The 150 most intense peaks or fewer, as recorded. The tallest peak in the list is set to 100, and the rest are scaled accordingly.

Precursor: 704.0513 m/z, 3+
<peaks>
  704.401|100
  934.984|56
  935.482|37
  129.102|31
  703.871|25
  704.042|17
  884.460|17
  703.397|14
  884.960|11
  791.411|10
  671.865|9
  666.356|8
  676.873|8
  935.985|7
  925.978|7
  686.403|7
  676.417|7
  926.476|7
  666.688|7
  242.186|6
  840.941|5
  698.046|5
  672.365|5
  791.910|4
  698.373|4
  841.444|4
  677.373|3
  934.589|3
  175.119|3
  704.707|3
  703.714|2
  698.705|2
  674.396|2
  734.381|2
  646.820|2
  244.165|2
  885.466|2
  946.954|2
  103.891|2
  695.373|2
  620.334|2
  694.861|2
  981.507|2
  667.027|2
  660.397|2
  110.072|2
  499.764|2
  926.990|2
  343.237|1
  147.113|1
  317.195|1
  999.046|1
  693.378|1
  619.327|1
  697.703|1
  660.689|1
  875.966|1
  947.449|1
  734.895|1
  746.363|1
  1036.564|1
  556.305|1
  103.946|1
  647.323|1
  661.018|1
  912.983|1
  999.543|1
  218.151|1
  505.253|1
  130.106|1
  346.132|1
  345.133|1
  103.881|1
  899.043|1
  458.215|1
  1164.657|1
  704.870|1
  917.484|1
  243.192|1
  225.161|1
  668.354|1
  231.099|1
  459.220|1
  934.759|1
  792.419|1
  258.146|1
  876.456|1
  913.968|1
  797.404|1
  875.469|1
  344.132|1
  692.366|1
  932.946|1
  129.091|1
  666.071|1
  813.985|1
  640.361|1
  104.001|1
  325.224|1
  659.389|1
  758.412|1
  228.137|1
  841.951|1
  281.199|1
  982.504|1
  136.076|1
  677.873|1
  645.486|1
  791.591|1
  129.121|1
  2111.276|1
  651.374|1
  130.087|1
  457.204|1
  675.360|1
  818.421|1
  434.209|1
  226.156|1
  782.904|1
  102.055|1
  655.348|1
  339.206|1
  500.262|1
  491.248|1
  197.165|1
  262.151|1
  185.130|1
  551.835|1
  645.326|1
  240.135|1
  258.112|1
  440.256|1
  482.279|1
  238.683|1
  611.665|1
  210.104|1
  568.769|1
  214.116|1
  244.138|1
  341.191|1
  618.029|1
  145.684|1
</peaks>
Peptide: LKTSVNDLQLPNRNAEAAR
Estimated confidence: confident
Other candidates: -
PTMs: none
Monoisotopic mass: 2109.1291 Da
Precursor mass error: +1.4 ppm
Intensity explained: 43%
Bond coverage: 12 of 18
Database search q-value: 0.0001
Protein match: PpiC-type peptidyl-prolyl cis-trans isomerase (Amuc_0167, B2ULW7)
Location: 117-135
Species: Akkermansia muciniphila
Order taken from the database: P11-E16
Peak annotations: {"175.12": "y1", "317.20": "y3", "499.76": "y9++", "556.31": "y10++", "620.33": "y11++", "676.87": "y12++", "734.38": "y13++", "791.41": "y14++", "840.94": "y15++", "884.46": "y16++", "934.98": "y17++", "999.05": "y18++", "666.36": "y18+++", "242.19": "b2", "343.24": "b3", "758.41": "b7", "981.51": "y9-NH3", "491.25": "y9-NH3++", "668.35": "y12-NH3++", "782.90": "y14-NH3++", "875.47": "y16-H2O++", "925.98": "y17-H2O++", "225.16": "b2-NH3", "325.22": "b3-H2O", "698.05": "precursor-H2O+++", "339.21": "int(QLP)", "102.06": "immonium E", "243.19": "b2 isotope", "500.26": "y9++ isotope", "666.69": "y18+++ isotope", "667.03": "y18+++ 2nd isotope", "677.37": "y12++ isotope", "677.87": "y12++ 2nd isotope", "791.91": "y14++ isotope", "841.44": "y15++ isotope", "841.95": "y15++ 2nd isotope", "875.97": "y16-H2O++ isotope", "884.96": "y16++ isotope", "885.47": "y16++ 2nd isotope", "926.48": "y17-H2O++ isotope", "935.48": "y17++ isotope", "935.99": "y17++ 2nd isotope", "982.50": "y9-NH3 isotope", "999.54": "y18++ isotope"}

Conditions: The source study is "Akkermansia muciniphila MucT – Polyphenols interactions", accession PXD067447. organism=Akkermansia muciniphila ATCC BAA-835. The sample: strain: MucT (ATCC BAA-835); material: cells; medium: basal medium; treatment: vehicle control; time: 12 h. The protein sample was treated with trypsin for digestion. The spectra come from Orbitrap Exploris 480, and fragmentation was by HCD.